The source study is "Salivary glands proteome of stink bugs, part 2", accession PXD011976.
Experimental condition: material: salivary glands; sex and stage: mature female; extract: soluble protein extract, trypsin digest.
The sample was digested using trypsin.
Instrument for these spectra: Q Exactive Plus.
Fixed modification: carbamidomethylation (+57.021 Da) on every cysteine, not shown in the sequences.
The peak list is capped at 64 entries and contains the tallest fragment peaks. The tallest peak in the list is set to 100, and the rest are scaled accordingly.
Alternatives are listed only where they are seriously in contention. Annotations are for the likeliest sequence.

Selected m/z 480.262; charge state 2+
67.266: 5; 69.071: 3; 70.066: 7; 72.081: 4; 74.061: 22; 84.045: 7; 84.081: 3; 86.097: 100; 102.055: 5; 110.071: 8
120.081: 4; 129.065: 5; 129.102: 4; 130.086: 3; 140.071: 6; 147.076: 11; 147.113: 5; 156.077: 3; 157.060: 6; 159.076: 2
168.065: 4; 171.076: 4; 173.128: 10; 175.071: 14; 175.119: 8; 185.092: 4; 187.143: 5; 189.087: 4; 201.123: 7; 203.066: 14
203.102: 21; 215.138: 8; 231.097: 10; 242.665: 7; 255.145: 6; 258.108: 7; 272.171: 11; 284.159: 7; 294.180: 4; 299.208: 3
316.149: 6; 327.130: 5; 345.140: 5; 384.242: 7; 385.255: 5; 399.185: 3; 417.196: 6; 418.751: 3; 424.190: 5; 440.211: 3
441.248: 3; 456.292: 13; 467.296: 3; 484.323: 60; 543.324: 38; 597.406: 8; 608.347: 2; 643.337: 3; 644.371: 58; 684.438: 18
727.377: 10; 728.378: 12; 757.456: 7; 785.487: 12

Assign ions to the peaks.
175.119 → y1+ +R
272.171 → y2+ +P
385.255 → y3+ +I
456.292 → y4+ +A
543.324 → y5+ +S
644.371 → y6+ +T
757.456 → y7+ +I
203.066 → b2+ +SD
316.149 → b3+ +I
417.196 → b4+ +T
255.145 → y2-NH3+
399.185 → b4-H2O+
175.071 → a2+
159.076 → SA internal
171.076 → TS-H2O internal
187.143 → IT-CO internal
189.087 → TS internal
215.138 → IT internal
70.066 → imm. P
74.061 → imm. T
86.097 → imm. L/I

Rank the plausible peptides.
SDITSAIPR (confidence 0.99)
Another precursor seems to contribute: SSTSLPIVR [z=2] - y4+ 484.323, y5+ 597.406, y6+ 684.438, y7+ 785.487